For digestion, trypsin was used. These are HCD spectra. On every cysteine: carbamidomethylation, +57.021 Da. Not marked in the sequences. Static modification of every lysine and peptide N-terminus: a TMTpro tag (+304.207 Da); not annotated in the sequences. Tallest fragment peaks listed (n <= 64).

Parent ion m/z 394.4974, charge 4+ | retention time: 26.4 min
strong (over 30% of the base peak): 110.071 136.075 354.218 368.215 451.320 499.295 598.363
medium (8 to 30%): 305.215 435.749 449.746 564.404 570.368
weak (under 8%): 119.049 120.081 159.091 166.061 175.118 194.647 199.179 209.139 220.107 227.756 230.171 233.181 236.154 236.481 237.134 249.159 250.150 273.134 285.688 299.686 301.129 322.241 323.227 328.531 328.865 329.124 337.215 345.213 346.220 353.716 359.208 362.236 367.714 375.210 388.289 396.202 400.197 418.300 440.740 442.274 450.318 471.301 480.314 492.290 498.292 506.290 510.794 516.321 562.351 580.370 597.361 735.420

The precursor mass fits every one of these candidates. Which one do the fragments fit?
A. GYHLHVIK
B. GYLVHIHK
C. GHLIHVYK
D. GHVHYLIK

D: GHVHYLIK.

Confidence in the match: 0.99
Peak labels:
| m/z | ion |
|---|---|
| 110.071 | immonium H |
| 368.215 | b4^2 |
| 451.320 | y1 |
| 598.363 | b3 |
| 136.075 | immonium Y |
| 499.295 | b2 |
| 449.746 | b5^2 |
| 564.404 | y2 |
| 570.368 | a3 |
| 305.215 | tag ion |
| 273.134 | int. HY-28 |
| 250.150 | b2^2 |
| 471.301 | a2 |
| 362.236 | b1 |
| 299.686 | b3^2 |
| 209.139 | int. HV-28 |
| 301.129 | int. HY |
| 735.420 | b4 |
| 237.134 | int. HV |
| 506.290 | b6^2 |
| 400.197 | int. VHY |
| 440.740 | b5-18^2 |
| 359.208 | b4-18^2 |